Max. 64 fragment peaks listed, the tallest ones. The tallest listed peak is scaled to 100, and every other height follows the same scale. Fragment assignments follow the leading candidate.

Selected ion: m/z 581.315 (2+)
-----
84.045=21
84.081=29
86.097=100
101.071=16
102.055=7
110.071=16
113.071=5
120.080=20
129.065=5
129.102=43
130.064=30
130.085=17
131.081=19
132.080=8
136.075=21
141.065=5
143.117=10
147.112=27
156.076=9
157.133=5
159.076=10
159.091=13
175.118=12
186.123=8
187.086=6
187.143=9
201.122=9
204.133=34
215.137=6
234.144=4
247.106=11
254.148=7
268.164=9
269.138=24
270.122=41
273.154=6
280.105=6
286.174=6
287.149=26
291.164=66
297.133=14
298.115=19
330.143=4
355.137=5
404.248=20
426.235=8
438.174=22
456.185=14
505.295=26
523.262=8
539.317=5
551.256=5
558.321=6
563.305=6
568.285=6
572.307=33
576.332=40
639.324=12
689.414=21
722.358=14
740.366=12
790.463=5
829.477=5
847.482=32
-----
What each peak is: 147.112: y1, 204.133: y2, 291.164: y3, 404.248: y4, 505.295: y5, 576.332: y6, 689.414: y7, 790.463: y8, 847.482: y9, 129.102: y1-H2O, 130.085: y1-NH3, 186.123: y2-H2O, 273.154: y3-H2O, 558.321: y6-H2O, 829.477: y9-H2O, 297.133: b2-H2O, 298.115: b2-NH3, 355.137: b3-NH3, 456.185: b4-NH3, 568.285: b5-H2O, 639.324: b6-H2O, 740.366: b7-H2O, 101.071: a1, 287.149: a2, 572.307: p-H2O^2, 131.081: int. GT-CO, 141.065: int. GT-H2O, 159.076: int. GT, 187.143: int. TL-CO, 201.122: int. IS, 215.137: int. TL, 268.164: int. TLA-H2O, 286.174: int. TLA, 84.045: Q-NH3 immonium, 84.081: K-NH3 immonium, 86.097: L/I immonium, 159.091: W immonium
Proposed sequence: QWGTLATISGK (confidence 99%)
Chemical formula: C52H84N14O16; Theoretical neutral mass: 1160.6190 Da; Intensity explained: 70%; Bonds covered: 9 of 10; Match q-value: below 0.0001; Protein match: Early light induced protein (LHL1, B7FNY6); Residues: 106-116; Organism: Phaeodactylum tricornutum

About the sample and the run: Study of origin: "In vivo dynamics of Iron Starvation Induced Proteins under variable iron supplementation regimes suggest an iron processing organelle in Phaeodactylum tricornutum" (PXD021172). The material is from Phaeodactylum tricornutum. Sample details: material: cells. Proteins were digested with trypsin. Spectra from Q Exactive Plus.